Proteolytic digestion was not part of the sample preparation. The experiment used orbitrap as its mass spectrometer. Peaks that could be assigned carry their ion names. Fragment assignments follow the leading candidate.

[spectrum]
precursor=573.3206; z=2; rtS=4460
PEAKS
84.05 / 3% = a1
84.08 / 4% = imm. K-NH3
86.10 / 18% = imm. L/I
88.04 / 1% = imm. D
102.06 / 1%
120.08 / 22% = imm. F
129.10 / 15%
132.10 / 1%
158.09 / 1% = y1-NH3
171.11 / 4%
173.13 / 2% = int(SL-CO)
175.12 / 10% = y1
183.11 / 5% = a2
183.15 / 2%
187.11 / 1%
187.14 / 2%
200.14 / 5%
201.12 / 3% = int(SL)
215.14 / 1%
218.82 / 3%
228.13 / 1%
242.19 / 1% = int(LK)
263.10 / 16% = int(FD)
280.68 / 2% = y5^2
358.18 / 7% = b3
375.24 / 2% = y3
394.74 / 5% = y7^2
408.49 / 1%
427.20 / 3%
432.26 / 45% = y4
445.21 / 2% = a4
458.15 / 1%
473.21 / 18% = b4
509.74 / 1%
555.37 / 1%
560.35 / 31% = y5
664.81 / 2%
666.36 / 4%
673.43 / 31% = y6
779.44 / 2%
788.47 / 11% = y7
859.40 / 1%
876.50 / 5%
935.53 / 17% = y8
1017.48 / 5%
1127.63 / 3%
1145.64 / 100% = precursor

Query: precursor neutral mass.
(m/z − 1.00728) × 2 = 1144.627 Da.

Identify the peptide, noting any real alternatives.
1. (pyro)-QVFDLKGSLR: secure, 99%